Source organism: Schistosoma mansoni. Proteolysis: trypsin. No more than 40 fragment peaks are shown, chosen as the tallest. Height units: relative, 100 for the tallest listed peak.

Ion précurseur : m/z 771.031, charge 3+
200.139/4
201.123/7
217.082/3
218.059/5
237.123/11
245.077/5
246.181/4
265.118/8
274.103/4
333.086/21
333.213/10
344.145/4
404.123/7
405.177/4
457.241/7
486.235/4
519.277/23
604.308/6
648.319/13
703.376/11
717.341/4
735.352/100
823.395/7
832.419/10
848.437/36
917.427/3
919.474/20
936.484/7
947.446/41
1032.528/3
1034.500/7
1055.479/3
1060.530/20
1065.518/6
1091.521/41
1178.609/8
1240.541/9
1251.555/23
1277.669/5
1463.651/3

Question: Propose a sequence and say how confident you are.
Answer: AKEQFVEDIC(cam)GDAISEGESVK 99%

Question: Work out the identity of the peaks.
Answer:
- y2+, 246.181
- y3+, 333.213
- y5+, 519.277
- y6+, 648.319
- y7+, 735.352
- y8+, 848.437
- y9+, 919.474
- y10+, 1034.500
- y11+, 1091.521
- y12+, 1251.555
- b2+, 200.139
- b4+, 457.241
- b5+, 604.308
- b6+, 703.376
- b7+, 832.419
- b8+, 947.446
- b9+, 1060.530
- b13+, 1463.651
- y7-H2O+, 717.341
- IS internal, 201.123
- SE internal, 217.082
- C(cam)G internal, 218.059
- ED internal, 245.077
- SEG internal, 274.103
- C(cam)GD internal, 333.086
- VED internal, 344.145
- C(cam)GDA internal, 404.123
- EQF internal, 405.177
Probable second peptide in the scan: TYVLEIDQYQAAK, 2+, precursor 771.40. Ions: b2+ 265.118, y7+ 823.395, y8+ 936.484, y9+ 1065.518, y10+ 1178.609, y11+ 1277.669